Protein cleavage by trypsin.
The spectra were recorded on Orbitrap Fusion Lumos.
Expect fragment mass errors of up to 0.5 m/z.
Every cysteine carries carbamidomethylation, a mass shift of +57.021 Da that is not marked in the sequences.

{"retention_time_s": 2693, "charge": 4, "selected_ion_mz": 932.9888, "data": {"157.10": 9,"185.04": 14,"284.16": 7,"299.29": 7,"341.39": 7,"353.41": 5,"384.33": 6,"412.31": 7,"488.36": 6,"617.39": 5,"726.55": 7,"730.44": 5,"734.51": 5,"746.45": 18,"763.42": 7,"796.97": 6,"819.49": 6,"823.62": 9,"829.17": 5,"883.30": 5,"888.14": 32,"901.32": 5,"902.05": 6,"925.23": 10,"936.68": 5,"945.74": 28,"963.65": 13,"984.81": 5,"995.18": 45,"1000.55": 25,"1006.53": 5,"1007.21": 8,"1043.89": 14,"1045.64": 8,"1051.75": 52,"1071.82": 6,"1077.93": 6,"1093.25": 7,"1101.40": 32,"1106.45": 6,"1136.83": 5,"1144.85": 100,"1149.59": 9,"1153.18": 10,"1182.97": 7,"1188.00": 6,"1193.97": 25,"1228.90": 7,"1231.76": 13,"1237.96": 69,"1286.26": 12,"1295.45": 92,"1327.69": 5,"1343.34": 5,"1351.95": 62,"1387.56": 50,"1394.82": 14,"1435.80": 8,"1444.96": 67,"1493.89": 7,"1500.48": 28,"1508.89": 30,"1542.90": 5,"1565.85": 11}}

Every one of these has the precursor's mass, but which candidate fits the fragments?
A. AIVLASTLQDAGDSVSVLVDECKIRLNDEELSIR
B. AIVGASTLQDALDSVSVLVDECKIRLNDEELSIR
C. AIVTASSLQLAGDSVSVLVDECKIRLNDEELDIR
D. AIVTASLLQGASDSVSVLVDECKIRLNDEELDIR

Choice B, AIVGASTLQDALDSVSVLVDECKIRLNDEELSIR. Ion matches (b and y): 18 for A, 31 for B, 10 for C and 8 for D.

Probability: 99%
Ions assigned: 1144.85 [y19^2], 1295.45 [y22^2], 1237.96 [y21^2], 1444.96 [y25^2], 1351.95 [y23^2], 1051.75 [y17^2], 1387.56 [y24^2], 995.18 [y16^2 or b28^3], 888.14 [y14^2], 1101.40 [y18^2], 1508.89 [y26^2], 945.74 [y15^2], 1000.55 [y26-H2O^3 or y26-NH3^3], 1193.97 [y20^2], 746.45 [y6], 1043.89 [y27^3], 185.04 [b2], 963.65 [y25^3], 1286.26 [y22-H2O^2], 925.23 [y24^3], 823.62 [y13^2 or b9-H2O], 157.10 [a2 or y1-H2O], 1149.59 [y31^3], 1435.80 [y25-H2O^2], 341.39 [b4], 412.31 [b5], 284.16 [b3], 488.36 [y4], 384.33 [a5], 617.39 [y5]